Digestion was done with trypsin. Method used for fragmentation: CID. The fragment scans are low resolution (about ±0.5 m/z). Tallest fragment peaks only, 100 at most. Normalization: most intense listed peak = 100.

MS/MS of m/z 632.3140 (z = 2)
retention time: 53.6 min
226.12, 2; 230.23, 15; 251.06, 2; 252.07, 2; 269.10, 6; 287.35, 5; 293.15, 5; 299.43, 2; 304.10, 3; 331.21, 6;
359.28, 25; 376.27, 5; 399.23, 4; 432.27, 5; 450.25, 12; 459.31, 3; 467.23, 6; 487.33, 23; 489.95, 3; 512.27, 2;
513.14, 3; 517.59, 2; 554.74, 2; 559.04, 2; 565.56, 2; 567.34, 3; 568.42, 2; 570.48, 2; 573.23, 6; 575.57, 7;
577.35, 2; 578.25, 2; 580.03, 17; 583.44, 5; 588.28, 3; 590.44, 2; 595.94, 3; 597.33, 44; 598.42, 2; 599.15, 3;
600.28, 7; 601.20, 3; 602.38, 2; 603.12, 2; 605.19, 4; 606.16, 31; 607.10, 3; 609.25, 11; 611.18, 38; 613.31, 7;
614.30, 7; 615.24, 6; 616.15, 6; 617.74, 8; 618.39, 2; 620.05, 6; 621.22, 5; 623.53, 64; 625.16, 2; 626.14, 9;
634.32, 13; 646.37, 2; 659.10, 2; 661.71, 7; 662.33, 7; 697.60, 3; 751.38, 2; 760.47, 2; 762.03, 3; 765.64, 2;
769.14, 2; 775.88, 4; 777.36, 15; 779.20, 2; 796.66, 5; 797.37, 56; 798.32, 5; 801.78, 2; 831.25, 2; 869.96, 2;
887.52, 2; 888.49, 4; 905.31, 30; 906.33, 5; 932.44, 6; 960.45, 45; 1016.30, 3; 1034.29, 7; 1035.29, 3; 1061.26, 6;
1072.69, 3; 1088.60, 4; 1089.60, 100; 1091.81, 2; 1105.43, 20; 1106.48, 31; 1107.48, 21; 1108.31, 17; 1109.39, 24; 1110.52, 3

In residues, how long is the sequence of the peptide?
7 residues in total.

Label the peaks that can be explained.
[(1089.60, "b6"), (623.53, "precursor-18^2"), (797.37, "b4"), (960.45, "b5"), (905.31, "y6"), (359.28, "b1"), (487.33, "b2"), (777.36, "y5"), (634.32, "b3"), (450.25, "y3-17"), (932.44, "a5"), (467.23, "y3"), (331.21, "a1"), (798.32, "b4+i"), (906.33, "y6+i"), (459.31, "a2"), (304.10, "y2")]

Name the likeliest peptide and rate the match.
- [TMT6plex]-EQFYYER | 98%

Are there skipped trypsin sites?
None present.

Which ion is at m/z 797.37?
The peak at m/z 797.37 is b4: the first 4 residues (EQFY), charge 1+.

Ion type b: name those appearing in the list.
b1, b2, b3, b4, b5 and b6.